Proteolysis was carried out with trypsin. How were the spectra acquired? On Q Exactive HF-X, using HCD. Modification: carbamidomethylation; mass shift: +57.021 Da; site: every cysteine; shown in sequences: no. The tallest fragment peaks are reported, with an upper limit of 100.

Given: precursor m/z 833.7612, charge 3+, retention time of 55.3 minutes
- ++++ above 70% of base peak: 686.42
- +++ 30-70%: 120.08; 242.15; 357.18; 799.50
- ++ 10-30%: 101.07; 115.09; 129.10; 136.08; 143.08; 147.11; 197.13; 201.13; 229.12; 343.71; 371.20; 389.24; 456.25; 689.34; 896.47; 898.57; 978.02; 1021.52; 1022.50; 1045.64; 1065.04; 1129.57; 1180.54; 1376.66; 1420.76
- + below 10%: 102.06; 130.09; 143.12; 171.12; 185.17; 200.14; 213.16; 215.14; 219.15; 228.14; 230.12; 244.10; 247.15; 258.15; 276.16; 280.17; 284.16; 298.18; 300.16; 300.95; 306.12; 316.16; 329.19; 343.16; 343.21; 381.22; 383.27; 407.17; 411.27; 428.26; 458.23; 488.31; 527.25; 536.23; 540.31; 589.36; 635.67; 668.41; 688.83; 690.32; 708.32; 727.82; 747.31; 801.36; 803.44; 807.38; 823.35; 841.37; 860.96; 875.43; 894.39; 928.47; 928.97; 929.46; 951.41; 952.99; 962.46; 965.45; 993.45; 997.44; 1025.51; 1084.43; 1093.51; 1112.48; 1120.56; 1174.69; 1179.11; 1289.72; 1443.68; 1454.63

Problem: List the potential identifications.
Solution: AAVESSYADGKMDEFVLPTVIEK 0.99

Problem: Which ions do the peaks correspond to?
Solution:
imm. E 102.06
a2 115.09
imm. F 120.08
y1-H2O 129.10
y1-NH3 130.09
imm. Y 136.08
b2 143.08
internal-AV-CO 143.12
y1 147.11
internal-AV 171.12
internal-VL-CO 185.17
internal-TV 201.13
internal-VL 213.16
internal-FV-CO 219.15
b3 242.15
internal-ADG 244.10
internal-FV 247.15
y2-H2O 258.15
y2 276.16
internal-PTV-H2O 280.17
internal-PTV 298.18
internal-AVE 300.16
internal-VES 316.16
y6 2+ 343.71
b4 371.20
y3 389.24
b5 458.23
y4 488.31
b6-H2O 527.25
internal-PTVIE 540.31
y5 589.36
y6-H2O 668.41
y6 686.42
b7-H2O 690.32
b14 2+ 727.82
y7 799.50
b15 2+ 801.36
y14 2+ 803.44
y15 2+ 860.96
y16 2+ 896.47
y8 898.57
b10 951.41
y17 2+ 978.02
y18 2+ 1021.52
y9 1045.64
y19 2+ 1065.04
y20-H2O 2+ 1120.56
y20 2+ 1129.57
y10 1174.69
y21 2+ 1179.11
y11 1289.72
y12 1420.76
b14 1454.63
Looks chimeric with: LDQVITGM(+15.99)TFPVSMSWGNHSFK (3+, m/z 833.41): b2 229.12, b3 357.18, y3 381.22, b4 456.25, y7 875.43, y8 962.46, y10 1180.54, y12 1376.66